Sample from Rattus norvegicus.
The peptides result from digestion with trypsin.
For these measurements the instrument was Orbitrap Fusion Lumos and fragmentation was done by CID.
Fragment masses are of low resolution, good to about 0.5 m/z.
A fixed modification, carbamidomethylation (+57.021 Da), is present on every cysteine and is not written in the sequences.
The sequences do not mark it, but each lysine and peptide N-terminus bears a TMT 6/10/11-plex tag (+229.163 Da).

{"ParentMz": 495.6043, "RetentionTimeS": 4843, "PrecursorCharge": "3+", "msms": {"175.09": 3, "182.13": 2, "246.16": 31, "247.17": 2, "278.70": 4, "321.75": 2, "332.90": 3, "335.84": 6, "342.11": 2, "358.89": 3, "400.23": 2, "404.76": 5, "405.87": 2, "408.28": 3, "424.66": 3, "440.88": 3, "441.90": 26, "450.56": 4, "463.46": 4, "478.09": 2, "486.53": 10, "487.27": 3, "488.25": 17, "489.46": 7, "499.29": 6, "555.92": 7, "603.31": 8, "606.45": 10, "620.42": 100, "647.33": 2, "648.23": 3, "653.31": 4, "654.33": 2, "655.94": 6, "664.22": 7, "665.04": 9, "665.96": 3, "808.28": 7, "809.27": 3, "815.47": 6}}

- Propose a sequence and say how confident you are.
  * AVRNPDDLEAR (0.99)

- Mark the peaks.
  175.09 -> y1, 246.16 -> y2, 278.70 -> b3^2, 400.23 -> b2, 408.28 -> y7^2, 441.90 -> b6^2, 488.25 -> y4, 499.29 -> b7^2, 555.92 -> b8^2, 603.31 -> y5, 620.42 -> b9^2, 655.94 -> b10^2, 815.47 -> y7